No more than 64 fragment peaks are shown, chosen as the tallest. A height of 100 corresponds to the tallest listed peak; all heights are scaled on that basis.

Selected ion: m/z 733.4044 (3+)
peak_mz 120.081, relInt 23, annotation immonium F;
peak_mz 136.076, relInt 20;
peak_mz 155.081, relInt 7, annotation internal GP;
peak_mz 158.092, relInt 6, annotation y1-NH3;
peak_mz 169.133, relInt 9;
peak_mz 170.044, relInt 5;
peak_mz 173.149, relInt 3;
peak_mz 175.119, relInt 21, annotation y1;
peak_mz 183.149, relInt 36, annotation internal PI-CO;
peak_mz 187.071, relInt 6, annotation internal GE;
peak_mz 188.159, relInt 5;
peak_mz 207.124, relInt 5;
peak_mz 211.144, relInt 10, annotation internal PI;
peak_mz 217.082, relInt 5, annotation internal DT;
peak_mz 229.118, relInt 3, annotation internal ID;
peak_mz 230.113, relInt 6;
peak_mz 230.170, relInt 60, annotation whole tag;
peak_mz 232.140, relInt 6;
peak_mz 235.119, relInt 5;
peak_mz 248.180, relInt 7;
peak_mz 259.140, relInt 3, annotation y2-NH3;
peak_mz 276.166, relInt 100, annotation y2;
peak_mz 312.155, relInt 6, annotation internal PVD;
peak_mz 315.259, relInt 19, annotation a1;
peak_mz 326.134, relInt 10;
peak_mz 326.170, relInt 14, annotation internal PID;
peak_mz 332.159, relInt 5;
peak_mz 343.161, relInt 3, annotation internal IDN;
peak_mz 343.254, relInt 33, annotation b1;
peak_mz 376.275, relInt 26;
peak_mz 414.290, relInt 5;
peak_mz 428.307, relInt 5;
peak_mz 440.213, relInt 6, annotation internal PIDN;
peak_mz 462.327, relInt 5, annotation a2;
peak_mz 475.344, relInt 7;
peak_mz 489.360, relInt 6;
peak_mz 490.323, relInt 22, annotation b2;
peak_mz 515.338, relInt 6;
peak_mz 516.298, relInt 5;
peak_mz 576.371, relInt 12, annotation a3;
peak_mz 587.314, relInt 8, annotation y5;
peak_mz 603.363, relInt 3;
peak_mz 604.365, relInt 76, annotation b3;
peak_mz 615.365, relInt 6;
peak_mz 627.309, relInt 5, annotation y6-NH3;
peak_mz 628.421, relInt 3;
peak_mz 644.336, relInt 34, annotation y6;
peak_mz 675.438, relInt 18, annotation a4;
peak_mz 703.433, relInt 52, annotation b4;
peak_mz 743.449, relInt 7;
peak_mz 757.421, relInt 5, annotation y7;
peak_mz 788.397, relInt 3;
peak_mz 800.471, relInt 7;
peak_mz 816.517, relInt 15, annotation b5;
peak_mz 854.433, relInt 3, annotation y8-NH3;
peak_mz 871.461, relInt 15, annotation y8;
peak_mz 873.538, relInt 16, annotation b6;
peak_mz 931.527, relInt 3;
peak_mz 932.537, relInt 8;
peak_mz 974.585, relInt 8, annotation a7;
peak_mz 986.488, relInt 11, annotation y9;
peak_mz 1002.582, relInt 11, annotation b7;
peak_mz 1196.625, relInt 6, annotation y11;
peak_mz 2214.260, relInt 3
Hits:
#1 (+229.16)-IFNVLGEPIDNLGPVDTR, 99%
Mods: a TMT 6/10/11-plex tag on the N-terminus; Monoisotopic mass: 2197.1946 Da; Bonds covered: 14 of 17; Measured neutral mass: 2197.191 Da; Order not shown by the fragments: P8-I9, P14-D16

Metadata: Proteins were cut into peptides with trypsin. Data were collected with HCD fragmentation on Q Exactive.